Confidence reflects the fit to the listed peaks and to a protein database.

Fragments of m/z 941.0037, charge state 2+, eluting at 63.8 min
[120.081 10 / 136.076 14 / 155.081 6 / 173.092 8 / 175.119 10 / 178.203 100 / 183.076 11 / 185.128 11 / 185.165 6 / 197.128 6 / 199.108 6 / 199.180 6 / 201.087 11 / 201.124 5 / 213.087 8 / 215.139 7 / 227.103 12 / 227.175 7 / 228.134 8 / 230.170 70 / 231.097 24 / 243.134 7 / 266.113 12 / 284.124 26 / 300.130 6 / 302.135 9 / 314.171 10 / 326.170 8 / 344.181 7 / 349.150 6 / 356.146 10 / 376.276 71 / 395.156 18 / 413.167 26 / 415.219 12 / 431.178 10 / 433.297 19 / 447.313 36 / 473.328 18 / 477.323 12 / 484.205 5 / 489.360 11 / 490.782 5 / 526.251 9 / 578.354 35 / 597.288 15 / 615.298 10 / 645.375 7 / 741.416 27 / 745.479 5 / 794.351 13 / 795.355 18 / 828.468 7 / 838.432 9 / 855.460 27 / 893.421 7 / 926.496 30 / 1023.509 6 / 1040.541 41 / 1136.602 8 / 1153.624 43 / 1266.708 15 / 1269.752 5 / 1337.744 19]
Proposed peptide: EATEIAILNANYMAK[TMT6plex] (0.99)
Modified residues: a TMT 6/10/11-plex tag on K15
Formula: C80[13C]4H138N19[15N]O26S
Calculated mass: 1879.9916 Da
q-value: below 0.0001
Precursor neutral mass: 1879.993 Da
Matched peaks:
y1 376.28
whole tag 230.17
y8 1153.62
y7 1040.54
y2 447.31
y3 578.35
y6 926.50
y5 855.46
y4 741.42
b4-H2O 413.17
b3-H2O 284.12
int(TE) 231.10
y10 1337.74
y9 1266.71
b6-H2O 597.29
Y immonium 136.08
int(ATEI) 415.22
b2 201.09
int(IA) 185.13
b2-H2O 183.08
b4 431.18
int(EIA) 314.17
b6 615.30
b3 302.14
b5-H2O 526.25
y5-NH3 838.43
int(TE-H2O) 213.09
int(LN) 228.13
y8-NH3 1136.60
a2 173.09
int(TEI-H2O) 326.17
int(EI) 243.13
int(IL) 227.18
int(TEI) 344.18
int(EI-CO) 215.14
y7-NH3 1023.51
int(ANY) 349.15
int(NAN) 300.13
int(IL-CO) 199.18

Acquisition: The sample was taken from Mus musculus. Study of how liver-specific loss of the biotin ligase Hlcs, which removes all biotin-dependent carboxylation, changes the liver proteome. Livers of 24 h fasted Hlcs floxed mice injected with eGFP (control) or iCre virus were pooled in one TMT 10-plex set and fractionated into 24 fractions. Conditions of this sample: run type: fraction series; material: liver; genotype: Hlcs floxed; time: 24 h fasted; tmt mix: eGFP-injected control and iCre-injected Hlcs liver knockout; fraction: 13. Digestion: trypsin. Measured on Orbitrap Fusion Lumos (HCD).